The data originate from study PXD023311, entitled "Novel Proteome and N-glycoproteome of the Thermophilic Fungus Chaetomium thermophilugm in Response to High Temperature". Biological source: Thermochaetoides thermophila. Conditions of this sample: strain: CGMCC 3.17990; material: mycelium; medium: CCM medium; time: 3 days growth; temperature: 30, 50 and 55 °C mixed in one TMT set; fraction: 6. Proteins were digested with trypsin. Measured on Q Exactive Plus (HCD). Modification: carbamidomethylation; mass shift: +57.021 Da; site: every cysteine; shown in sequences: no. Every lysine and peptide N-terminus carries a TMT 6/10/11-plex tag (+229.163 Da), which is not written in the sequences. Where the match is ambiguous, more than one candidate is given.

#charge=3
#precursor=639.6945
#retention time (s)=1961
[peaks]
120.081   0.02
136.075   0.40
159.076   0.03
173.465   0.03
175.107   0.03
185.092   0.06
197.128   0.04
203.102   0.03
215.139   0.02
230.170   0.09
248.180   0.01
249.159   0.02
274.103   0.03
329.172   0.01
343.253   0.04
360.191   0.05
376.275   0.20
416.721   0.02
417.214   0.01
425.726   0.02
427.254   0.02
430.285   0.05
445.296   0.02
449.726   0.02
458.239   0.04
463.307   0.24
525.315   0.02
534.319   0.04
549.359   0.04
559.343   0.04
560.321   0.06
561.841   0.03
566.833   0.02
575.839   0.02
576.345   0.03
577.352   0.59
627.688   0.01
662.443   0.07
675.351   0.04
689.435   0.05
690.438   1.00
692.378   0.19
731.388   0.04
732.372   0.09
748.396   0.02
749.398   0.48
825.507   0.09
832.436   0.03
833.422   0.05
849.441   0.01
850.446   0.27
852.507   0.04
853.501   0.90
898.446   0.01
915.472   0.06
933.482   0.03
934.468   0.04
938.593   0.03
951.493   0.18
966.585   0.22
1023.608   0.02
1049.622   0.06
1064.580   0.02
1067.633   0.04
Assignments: 690.44 b4 | 853.50 b5 | 577.35 b3 | 749.40 y5 | 136.08 imm. Y | 850.45 y6 | 463.31 y2 | 966.59 b6 | 376.28 y1 | 692.38 y4 | 951.49 y7 | 732.37 y5-NH3 | 825.51 a5 | 230.17 intact tag | 662.44 a4 | 185.09 internal TT-H2O | 560.32 y3-NH3 | 1049.62 b7-H2O | 430.29 b2 | 833.42 y6-NH3 | 1067.63 b7 | 675.35 y4-NH3 | 934.47 y7-NH3 | 343.25 b1 | 559.34 b3-H2O | 731.39 y5-H2O | 197.13 internal LT-H2O | 549.36 a3 | 832.44 y6-H2O | 274.10 internal TGD | 175.11 internal TT-CO | 203.10 internal TT | 938.59 a6 | 159.08 internal TG | 933.48 y7-H2O | 215.14 internal LT | 1064.58 y8 | 416.72 y6-H2O 2+ | 445.30 y2-H2O | 425.73 y6 2+ | 120.08 imm. F | 417.21 y6-NH3 2+
ID: LSFLYLTTGDNSK
How sure: 99%
Other candidates: none close
Modified residues: only the fixed ones
Elemental formula: C82[13C]8H143N17[15N]2O26
Backbone bonds with an ion: 11 of 12
Observed mass: 1916.062 Da
Order not fixed by the main ion series: D10-N11